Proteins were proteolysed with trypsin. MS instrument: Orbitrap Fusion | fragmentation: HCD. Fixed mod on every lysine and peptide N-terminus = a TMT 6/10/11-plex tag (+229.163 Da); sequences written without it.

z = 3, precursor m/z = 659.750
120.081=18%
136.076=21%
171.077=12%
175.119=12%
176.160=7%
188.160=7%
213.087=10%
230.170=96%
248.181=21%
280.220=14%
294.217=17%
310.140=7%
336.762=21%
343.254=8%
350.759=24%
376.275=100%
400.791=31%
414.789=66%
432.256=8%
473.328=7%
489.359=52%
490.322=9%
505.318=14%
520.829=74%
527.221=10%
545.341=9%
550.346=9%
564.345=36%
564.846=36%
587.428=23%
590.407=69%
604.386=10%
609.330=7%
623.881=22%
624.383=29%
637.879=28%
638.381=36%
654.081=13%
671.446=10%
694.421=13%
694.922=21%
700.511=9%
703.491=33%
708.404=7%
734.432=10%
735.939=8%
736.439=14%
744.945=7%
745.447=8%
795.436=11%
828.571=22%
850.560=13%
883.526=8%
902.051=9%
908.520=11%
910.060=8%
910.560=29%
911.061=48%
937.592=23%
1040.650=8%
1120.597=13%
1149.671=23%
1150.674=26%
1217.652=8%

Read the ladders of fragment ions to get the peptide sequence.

With m/z 659.750 and charge 3+, the precursor has a neutral mass of 1976.228 Da.

The y ions, taken from the C-terminus, build up from water plus a proton (19.018):
y1 376.275: +357.257 = K(+229.16)
y2 489.359: +113.084 = L/I
y3 590.407: +101.048 = T
y4 703.491: +113.084 = L/I
y5 850.560: +147.069 = F
y6 937.592: +87.032 = S
y8 1149.671: +212.079 = maybe D + P; order not shown
The gap from the last y ion to the whole peptide (MH+) is 827.56, which corresponds to residues not identified by this step

The b ions, taken from the N-terminus, build up from a proton (1.007):
b1 587.428: +586.421 = K(+229.16) with the terminal +229.16
b2 700.511: +113.083 = L/I
b3 828.571: +128.060 = Q
b5 1040.650: +212.079 = maybe D + P; order not shown

Sequence with mass gaps: KLQ(212.079 Da)SFLTLK. Leu and Ile weigh the same, so both are written L.

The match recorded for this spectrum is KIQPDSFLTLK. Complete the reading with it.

- PD: calculated 212.080, observed 212.079
Total: 1976.228 Da calculated, 1976.228 Da from the precursor.

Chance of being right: 0.99
Assigned peaks: 120.081: immonium F, 213.087: PD internal, 230.170: tag ion, 294.217: b1++, 350.759: b2++, 376.275: y1, 414.789: b3++, 489.359: y2, 520.829: b5++, 564.345: b6++, 564.846: b6++ 13C, 587.428: b1, 590.407: y3, 637.879: b7++, 638.381: b7++ 13C, 654.081: prec-NH3+++, 694.421: b8++, 694.922: b8++ 13C, 700.511: b2, 703.491: y4, 735.939: b9-H2O++, 736.439: b9-H2O++ 13C, 744.945: b9++, 745.447: b9++ 13C, 828.571: b3, 850.560: y5, 937.592: y6, 1040.650: b5, 1149.671: y8, 1150.674: y8 13C